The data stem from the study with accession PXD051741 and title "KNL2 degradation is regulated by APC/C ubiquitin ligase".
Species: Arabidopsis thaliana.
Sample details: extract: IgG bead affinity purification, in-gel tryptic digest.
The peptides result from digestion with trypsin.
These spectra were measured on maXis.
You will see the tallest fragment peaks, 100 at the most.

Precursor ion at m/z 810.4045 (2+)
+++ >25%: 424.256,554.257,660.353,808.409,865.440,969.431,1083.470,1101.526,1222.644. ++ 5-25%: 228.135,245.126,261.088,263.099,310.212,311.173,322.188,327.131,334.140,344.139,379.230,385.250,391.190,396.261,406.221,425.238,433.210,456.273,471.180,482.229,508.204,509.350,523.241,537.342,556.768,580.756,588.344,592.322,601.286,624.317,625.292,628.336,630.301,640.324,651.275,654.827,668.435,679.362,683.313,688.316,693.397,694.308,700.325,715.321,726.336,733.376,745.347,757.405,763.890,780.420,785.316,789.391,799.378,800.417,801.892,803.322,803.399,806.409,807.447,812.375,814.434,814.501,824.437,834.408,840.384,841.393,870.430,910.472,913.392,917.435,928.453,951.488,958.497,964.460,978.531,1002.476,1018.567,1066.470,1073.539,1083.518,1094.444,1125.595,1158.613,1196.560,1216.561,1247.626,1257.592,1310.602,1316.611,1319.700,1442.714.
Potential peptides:
* [Delta:H(2)C(2)]-LGLNLNENTAYTDR (90%)
Theoretical neutral mass: 1618.7951 Da
Mass error: -0.4 ppm
Backbone bonds with an ion: 9 of 13
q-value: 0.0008
Observed mass: 1618.794 Da
Stretches of unproven order: L1-L3, T12-R14
Labelled peaks: 310.212 [b3]; 391.190 [y3]; 396.261 [a4]; 424.256 [b4]; 537.342 [b5]; 554.257 [y4]; 625.292 [y5]; 726.336 [y6]; 780.420 [b7]; 801.892 [precursor-NH3++]; 840.384 [y7]; 969.431 [y8]; 1083.470 [y9]; 1196.560 [y10]; 1310.602 [y11]